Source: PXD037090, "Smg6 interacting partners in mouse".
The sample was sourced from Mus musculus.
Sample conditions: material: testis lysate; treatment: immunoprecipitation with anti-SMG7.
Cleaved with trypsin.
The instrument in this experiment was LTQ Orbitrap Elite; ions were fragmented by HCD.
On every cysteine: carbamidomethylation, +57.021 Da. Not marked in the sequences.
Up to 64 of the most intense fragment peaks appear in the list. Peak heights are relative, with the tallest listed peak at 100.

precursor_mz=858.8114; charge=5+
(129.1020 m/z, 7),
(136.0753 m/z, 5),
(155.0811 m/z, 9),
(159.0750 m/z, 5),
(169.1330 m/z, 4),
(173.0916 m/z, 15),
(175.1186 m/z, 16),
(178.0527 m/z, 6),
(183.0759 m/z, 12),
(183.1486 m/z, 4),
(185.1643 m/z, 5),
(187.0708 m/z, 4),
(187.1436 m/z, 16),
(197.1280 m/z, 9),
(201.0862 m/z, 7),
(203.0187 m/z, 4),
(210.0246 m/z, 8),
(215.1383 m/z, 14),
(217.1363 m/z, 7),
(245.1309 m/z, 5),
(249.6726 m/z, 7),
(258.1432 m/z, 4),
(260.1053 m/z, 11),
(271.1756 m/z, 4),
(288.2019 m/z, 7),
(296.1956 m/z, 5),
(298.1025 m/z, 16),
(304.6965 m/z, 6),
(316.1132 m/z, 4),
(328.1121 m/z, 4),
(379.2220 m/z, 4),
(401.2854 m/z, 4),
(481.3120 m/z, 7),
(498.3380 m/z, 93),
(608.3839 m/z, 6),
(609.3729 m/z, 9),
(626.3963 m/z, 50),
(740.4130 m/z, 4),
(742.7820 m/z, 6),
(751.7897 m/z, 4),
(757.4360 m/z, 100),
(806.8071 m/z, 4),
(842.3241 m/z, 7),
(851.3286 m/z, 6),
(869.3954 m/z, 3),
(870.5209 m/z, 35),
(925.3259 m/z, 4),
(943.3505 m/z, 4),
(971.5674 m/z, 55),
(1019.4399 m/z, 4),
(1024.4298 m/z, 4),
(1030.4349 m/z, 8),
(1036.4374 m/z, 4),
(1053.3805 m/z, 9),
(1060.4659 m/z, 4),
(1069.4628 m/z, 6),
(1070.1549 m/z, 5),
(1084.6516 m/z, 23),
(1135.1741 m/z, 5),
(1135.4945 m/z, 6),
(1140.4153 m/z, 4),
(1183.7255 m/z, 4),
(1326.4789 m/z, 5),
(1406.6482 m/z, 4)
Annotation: y1+ +R = 175.1186 | y2+ +L = 288.2019 | y3+ +I = 401.2854 | y4+ +P = 498.3380 | y4++ = 249.6726 | y5+ +Q = 626.3963 | y6+ +M = 757.4360 | y6++ = 379.2220 | y7+ +I = 870.5209 | y8+ +T = 971.5674 | y9+ +I = 1084.6516 | y10+ +V = 1183.7255 | b2+ +EA = 201.0862 | b3+ +D = 316.1132 | b14++ = 751.7897 | b16++ +QA = 851.3286 | b29+++ = 1036.4374 | b30+++ +V = 1069.4628 | y2-NH3+ = 271.1756 | y4-NH3+ = 481.3120 | y5-NH3+ = 609.3729 | y6-NH3+ = 740.4130 | b2-H2O+ = 183.0759 | b3-H2O+ = 298.1025 | b8-H2O+ = 925.3259 | b9-H2O+ = 1053.3805 | b10-H2O+ = 1140.4153 | b12-H2O+ = 1326.4789 | b14-H2O++ = 742.7820 | b15-H2O++ = 806.8071 | b16-H2O++ = 842.3241 | a2+ = 173.0916 | internal-GT = 159.0750 | internal-AD = 187.0708 | internal-IT-CO = 187.1436 | internal-IT-H2O = 197.1280 | internal-IT = 215.1383 | internal-IM-CO = 217.1363 | internal-IM = 245.1309 | internal-SAV = 258.1432 | internal-MQ = 260.1053 | internal-DPD = 328.1121 | imm Y = 136.0753
Candidate peptides: {"EADPDDHYQSGEGTQATTDKAKDDLEMSAVITIMQPILR": "strong, 90%"}
Modifications: none; Elemental formula: C180H289N49O68S2; Calculated monoisotopic mass: 4289.0104 Da; Intensity explained: 85%; From protein: Inositol 1,4,5-trisphosphate-gated calcium channel ITPR1 (Itpr1, P11881); Taxon: Mus musculus